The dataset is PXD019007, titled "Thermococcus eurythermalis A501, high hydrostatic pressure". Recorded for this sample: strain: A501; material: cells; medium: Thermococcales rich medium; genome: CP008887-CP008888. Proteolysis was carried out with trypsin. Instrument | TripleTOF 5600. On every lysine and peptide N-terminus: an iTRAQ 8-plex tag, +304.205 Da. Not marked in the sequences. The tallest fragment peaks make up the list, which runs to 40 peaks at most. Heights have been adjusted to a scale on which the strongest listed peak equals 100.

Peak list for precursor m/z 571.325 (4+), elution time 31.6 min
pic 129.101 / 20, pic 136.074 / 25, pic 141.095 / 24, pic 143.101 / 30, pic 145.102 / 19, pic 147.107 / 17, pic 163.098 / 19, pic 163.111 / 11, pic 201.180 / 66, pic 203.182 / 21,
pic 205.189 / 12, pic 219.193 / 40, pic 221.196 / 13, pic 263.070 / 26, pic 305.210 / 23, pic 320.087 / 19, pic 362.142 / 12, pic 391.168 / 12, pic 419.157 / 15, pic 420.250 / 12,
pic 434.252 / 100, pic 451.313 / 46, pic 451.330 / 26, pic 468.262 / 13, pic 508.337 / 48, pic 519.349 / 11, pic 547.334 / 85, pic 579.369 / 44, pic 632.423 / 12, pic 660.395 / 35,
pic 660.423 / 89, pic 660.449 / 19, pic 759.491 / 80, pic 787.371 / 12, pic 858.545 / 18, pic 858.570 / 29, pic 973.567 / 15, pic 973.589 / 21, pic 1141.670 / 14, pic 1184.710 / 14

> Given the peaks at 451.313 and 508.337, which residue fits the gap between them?
A difference of 57.024 is observed; it matches glycine (G), residue mass 57.021.

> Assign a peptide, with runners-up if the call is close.
ELLVVDM[+15.9949]GVVGDGVAGK - near certain

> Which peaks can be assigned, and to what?
mz,ion
263.07,DM[+15.9949] internal
305.21,cleaved tag
320.09,DM[+15.9949]G internal
419.16,VDM[+15.9949]G internal
434.25,b1
451.31,y1
508.34,y2
519.35,a2
547.33,b2
579.37,y3
632.42,a3
660.42,b3
759.49,b4
858.57,b5
973.59,b6

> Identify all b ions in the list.
b1, b2, b3, b4, b5 and b6.

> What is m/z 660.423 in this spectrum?
m/z 660.423 represents b3, namely the first 3 residues (ELL), charge 1+.